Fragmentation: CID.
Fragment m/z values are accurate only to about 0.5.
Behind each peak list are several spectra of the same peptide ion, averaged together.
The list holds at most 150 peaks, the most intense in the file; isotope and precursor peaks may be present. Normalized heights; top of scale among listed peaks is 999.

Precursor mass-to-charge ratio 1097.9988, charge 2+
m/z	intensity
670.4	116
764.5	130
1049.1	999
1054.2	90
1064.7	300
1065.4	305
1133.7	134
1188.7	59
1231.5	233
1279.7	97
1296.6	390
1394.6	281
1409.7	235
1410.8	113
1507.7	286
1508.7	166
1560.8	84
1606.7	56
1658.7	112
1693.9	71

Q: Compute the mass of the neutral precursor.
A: That works out to 2193.983 Da: (m/z − 1.00728) × 2.

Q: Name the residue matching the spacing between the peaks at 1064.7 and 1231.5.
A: The difference is 166.8, which corresponds to serine (S) with phosphorylation, residue mass 167.0.

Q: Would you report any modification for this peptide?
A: Yes, it has phosphorylation on S10.

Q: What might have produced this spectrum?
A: ISDVSSVIYS[Phospho]GNENIFNEK
Confidence: secure

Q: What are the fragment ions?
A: b(7)-H2O 670.4, y(6) 764.5, prec-H3PO4(2+) 1049.1, y(9) 1064.7, y(10)-H3PO4 1133.7, b(11) 1188.7, y(10) 1231.5, y(11)-H3PO4 1296.6, y(11) 1394.6, y(12)-H3PO4 1409.7, y(12)-H3PO4 M+1 1410.8, y(12) 1507.7, b(15)-H3PO4 1560.8, y(13) 1606.7, b(15) 1658.7, y(14) 1693.9